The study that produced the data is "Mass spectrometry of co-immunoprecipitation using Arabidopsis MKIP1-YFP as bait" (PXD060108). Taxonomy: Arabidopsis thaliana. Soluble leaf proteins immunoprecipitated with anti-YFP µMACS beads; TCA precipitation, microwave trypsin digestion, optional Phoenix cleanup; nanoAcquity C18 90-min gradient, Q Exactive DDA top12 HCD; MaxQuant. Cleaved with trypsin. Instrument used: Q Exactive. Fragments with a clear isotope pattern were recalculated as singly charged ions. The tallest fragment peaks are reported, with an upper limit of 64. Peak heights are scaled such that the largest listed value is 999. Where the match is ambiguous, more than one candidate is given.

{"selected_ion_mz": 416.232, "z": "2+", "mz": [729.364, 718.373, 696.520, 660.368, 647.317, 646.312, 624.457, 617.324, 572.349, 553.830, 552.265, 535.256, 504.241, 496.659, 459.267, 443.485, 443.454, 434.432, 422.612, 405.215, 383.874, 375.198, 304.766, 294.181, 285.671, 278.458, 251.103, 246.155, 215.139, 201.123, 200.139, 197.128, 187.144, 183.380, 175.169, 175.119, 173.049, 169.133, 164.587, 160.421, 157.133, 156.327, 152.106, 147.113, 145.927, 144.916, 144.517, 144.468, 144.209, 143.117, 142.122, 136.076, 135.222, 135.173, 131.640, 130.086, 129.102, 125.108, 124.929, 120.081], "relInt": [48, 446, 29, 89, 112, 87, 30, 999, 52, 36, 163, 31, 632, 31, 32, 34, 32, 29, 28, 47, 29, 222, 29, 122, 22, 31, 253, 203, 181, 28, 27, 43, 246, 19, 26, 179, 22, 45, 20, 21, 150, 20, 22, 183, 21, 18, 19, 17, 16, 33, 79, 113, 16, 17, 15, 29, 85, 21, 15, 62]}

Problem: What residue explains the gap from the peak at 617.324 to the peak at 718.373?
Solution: That is a gap of 101.049, so it matches threonine (T) (residue mass 101.048).

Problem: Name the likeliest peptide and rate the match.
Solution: LTLEEAR 85%; or LTIEEAR 15%

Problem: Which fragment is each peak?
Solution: y5 (617.324), y4 (504.241), y6 (718.373), a2 (187.144), y3 (375.198), y2 (246.155), b2 (215.139), y1 (175.119), b2-H2O (197.128)

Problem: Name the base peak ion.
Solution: The m/z 617.324 peak is y5, meaning the last 5 residues (LEEAR), charge 1+.

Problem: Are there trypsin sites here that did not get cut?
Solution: The peptide contains none.

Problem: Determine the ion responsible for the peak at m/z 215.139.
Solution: m/z 215.139 is identified as b2, representing the first 2 residues (LT), charge 1+.